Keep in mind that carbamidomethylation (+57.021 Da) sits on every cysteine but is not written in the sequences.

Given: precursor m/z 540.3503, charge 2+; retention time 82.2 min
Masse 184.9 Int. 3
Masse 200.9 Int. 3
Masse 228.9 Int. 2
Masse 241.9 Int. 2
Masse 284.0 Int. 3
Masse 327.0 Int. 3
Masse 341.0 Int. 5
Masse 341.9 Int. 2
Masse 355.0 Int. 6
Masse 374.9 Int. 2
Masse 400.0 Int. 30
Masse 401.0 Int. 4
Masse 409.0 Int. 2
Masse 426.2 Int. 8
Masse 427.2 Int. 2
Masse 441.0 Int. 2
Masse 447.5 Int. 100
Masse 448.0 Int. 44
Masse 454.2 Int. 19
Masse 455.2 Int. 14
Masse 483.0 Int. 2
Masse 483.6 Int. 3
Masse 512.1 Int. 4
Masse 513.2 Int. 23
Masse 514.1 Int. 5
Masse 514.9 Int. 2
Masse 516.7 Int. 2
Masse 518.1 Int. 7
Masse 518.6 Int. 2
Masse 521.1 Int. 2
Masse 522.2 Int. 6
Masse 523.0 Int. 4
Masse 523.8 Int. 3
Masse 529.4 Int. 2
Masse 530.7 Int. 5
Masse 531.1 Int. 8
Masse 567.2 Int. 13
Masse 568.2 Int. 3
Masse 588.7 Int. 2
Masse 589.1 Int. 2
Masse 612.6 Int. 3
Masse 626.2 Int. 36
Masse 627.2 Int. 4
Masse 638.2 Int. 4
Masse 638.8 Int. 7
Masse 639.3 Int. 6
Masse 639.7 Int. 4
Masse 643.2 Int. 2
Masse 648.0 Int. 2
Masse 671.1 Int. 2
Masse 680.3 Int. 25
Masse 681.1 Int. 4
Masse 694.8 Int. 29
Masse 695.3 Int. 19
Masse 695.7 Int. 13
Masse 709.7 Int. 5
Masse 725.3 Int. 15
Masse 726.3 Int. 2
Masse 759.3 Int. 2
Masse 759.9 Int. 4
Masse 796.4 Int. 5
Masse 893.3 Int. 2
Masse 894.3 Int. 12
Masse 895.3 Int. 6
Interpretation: LGLAVLLPGAR
How sure: 99%
Runners-up: none
Chemical formula: C50H90N14O12
Monoisotopic mass: 1078.6863 Da
Precursor mass error: -0.2 ppm
Explained intensity: 38%
Bonds covered: 5 of 10
Measured neutral mass: 1078.686 Da
Order not shown by the fragments: L1-L3, P8-R11
Fragment ions: b3 (284.0) | a4 (327.0) | b4 (355.0) | y4 (400.0) | y4 M+1 (401.0) | a5 (426.2) | b5 (454.2) | y5 (513.2) | y5 M+1 (514.1) | precursor-H2O²⁺ (531.1) | b6 (567.2) | b6 M+1 (568.2) | y6 (626.2) | y6 M+1 (627.2) | b7 (680.3) | b7 M+1 (681.1) | y7 (725.3) | y7 M+1 (726.3) | y8 (796.4)

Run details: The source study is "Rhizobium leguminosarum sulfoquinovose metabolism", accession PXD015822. The sample was taken from Rhizobium cf. leguminosarum. Sample details: material: whole cell lysate; treatment: sulfoquinovose. The peptides come from proteins digested with trypsin. Fragmentation by CID; spectra measured on LTQ Orbitrap Elite. The fragment scans are low resolution (about ±0.5 m/z).